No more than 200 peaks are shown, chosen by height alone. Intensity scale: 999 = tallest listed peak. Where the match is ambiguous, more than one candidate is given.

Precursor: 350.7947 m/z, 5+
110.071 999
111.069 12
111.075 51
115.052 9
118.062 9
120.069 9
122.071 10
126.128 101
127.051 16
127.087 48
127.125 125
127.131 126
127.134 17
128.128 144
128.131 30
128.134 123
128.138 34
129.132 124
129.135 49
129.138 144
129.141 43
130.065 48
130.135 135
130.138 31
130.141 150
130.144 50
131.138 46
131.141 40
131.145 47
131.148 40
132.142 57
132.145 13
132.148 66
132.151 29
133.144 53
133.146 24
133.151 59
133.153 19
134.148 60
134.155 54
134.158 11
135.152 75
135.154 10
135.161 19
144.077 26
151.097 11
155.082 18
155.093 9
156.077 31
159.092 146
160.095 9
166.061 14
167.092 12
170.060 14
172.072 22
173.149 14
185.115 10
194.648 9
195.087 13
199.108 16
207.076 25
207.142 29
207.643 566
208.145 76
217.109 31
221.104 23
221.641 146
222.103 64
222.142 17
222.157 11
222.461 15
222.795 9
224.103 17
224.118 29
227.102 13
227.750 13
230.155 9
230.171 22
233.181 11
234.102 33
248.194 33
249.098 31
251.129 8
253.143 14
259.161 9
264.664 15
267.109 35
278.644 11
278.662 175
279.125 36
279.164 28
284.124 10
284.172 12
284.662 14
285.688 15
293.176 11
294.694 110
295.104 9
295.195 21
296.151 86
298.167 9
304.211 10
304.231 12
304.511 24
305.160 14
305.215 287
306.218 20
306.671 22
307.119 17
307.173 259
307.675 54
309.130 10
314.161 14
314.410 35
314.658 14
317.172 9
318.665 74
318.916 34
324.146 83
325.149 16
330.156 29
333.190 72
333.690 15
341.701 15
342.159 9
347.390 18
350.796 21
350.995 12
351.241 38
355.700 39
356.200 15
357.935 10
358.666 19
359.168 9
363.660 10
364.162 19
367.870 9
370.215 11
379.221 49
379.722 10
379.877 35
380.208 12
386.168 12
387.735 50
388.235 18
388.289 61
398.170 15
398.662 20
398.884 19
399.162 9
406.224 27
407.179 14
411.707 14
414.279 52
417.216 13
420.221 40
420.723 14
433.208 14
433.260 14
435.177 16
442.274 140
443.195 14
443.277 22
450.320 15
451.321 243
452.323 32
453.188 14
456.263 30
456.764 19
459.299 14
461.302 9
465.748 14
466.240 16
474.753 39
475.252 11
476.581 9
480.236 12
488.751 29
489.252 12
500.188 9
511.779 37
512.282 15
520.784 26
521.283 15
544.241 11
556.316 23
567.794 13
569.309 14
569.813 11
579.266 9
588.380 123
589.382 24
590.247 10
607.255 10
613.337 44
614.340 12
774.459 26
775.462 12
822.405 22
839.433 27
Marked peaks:
immonium H 110.071
tag ion 305.215
b3^2 307.173
y1 451.321
b2^2 278.662
reporter ion 130.141
immonium W 159.092
b1^2 221.641
reporter ion 128.128
reporter ion 129.138
b1 442.274
reporter ion 130.135
reporter ion 127.131
reporter ion 127.125
reporter ion 129.132
y2 588.380
reporter ion 128.134
y2^2 294.694
reporter ion 126.128
internal HW-28 296.151
internal HW 324.146
reporter ion 135.152
reporter ion 132.148
reporter ion 134.148
reporter ion 133.151
reporter ion 132.142
reporter ion 134.155
b3^2 13C 307.675
reporter ion 133.144
a1 414.279
immonium H 13C 111.075
reporter ion 130.144
y3^2 387.735
y3-17^2 379.221
reporter ion 129.135
internal GP-28 127.087
reporter ion 131.145
reporter ion 131.138
b3 613.337
reporter ion 129.141
reporter ion 131.141
b5^2 420.221
reporter ion 131.148
b4^2 355.700
y5-18^2 511.779
y6^3 379.877
internal EH 267.109
reporter ion 128.138
y1 13C 452.323
internal EH-18 249.098
reporter ion 130.138
y4^2 456.263
reporter ion 128.131
b6^2 488.751
reporter ion 132.151
b2^2 13C 279.164
b5 839.433
y3 774.459
y5^2 520.784
internal NG-28 144.077
y4^3 304.511
reporter ion 133.146
y2 13C 589.382
b2 556.316
internal NG 172.072
b5-17 822.405
b1 13C 443.277
p^5 350.796
y2^2 13C 295.195
tag ion 13C 306.218
reporter ion 135.161
y7^3 398.884
internal PEH 364.162
reporter ion 133.153
y4^2 13C 456.764
internal GP 155.082
y3^2 13C 388.235
p-17^5 347.390
reporter ion 127.134
b1^2 13C 222.142
internal PE-28 199.108
internal EHW-18 435.177
internal HW 13C 325.149
y5^2 13C 521.283
b4^2 13C 356.200
y5-18^2 13C 512.282
internal NGPE 398.170
internal EHW 453.188
b5-17^2 411.707
y6^2 569.309
b5^2 13C 420.723
reporter ion 132.145
internal PE 227.102
b3 13C 614.340
b6-17^2 480.236
b6^2 13C 489.252
p^5 13C 350.995
y3 13C 775.462
y6^3 13C 380.208
reporter ion 134.158
y6^2 13C 569.813
y3-17^2 13C 379.722
reporter ion 135.154
internal EHWH 590.247
internal GPE 284.124
immonium W 13C 160.095
b3-18^2 298.167
What it could be: {"(tmtpro)-HNGPEHWHK(tmtpro)": 0.99}
Modifications: a TMTpro tag on the N-terminus and a TMTpro tag on K9 | Chemical formula: C67[13C]14H118N20[15N]4O19 | Theoretical neutral mass: 1748.9356 Da | Precursor error: +0.9 ppm | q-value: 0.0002 | Stretches of unproven order: none

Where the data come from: Taxonomy: Homo sapiens. The sample: material: cells. Enzymatic digestion was performed using trypsin. How were the ions fragmented? By HCD.